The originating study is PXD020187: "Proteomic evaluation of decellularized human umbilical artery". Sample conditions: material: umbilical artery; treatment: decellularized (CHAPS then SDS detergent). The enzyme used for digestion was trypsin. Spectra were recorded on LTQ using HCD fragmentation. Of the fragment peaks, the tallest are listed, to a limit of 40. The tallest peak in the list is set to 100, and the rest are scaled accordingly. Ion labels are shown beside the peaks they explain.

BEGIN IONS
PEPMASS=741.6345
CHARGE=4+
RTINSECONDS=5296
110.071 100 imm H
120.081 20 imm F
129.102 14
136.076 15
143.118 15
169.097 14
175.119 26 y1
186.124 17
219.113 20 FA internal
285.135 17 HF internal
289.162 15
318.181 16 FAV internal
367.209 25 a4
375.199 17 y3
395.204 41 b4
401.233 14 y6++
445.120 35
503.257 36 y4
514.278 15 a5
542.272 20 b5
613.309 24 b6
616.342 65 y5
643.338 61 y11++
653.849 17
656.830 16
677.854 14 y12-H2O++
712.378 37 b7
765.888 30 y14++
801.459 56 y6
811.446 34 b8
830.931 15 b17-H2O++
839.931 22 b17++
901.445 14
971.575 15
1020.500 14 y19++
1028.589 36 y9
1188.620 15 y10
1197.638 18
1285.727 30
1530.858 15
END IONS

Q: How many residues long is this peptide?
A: Peptide length = 28 residues.

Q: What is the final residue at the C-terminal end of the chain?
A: The residue is arginine (R).

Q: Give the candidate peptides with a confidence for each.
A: GTVHFAVVITDGHVTGSPC[+57.0215]GGIK[+57.0215]LQAER [90%]

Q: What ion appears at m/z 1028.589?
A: The peak at m/z 1028.589 is y9: the last 9 residues (GGIKLQAER), charge 1+.

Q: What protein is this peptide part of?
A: Collagen alpha-2(VI) chain (COL6A2, P12110), residues 152 to 179.